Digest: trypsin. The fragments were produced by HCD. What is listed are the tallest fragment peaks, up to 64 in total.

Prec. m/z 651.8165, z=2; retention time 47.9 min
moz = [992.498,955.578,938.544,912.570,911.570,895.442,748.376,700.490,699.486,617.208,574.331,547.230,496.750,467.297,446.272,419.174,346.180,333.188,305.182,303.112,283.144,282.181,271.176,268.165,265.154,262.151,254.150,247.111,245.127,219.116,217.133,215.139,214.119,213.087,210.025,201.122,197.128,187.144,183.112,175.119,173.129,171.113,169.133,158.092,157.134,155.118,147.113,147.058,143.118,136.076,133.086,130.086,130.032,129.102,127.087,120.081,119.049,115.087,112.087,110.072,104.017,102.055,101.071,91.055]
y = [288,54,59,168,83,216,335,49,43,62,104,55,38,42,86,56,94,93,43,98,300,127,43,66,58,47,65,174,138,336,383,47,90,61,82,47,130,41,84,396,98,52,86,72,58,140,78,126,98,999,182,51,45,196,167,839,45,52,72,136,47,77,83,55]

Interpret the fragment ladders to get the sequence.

Neutral precursor mass: 1301.618 Da, from m/z 651.8165 at charge 2+.

y series, C-terminal residue first, counted from water plus a proton (19.018):
y1 175.119: +156.101 = R
y2 262.151: +87.032 = S
y3 333.188: +71.037 = A
y4 446.272: +113.084 = L/I
y5 574.331: +128.059 = Q
y? 748.376: +174.045 = maybe S + S
y? 895.442: +147.066 = F
y? 992.498: +97.056 = P
From: last y ion; to: whole peptide (MH+); difference: 310.13 = a gap consistent with F + Y

The steps fix [gap 310.13]PF[gap 174.045]QLASR, where a mass stands for residues that they leave open. Mass does not tell L from I, so L stands for either.

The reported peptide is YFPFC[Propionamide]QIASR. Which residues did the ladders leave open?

The gap of 310.13 is YF, calculated 310.132.
The gap of 174.045 is C[Propionamide], calculated 174.046.
Calculated mass 1301.623 Da; observed 1301.618 Da.

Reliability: fairly confident, 90%
Peaks accounted for: immonium Q = 101.071; immonium R-NH3 = 112.087; immonium F = 120.081; immonium Y = 136.076; y1-NH3+ = 158.092; y1+ = 175.119; y2-NH3+ = 245.127; y2+ = 262.151; a2+ = 283.144; internal-C[Propionamide]Q = 303.112; y3+ = 333.188; internal-PFC[Propionamide] = 419.174; y4+ = 446.272; y8++ = 496.750; internal-PFC[Propionamide]Q = 547.230; y5+ = 574.331; y6+ = 748.376; y7+ = 895.442; y8+ = 992.498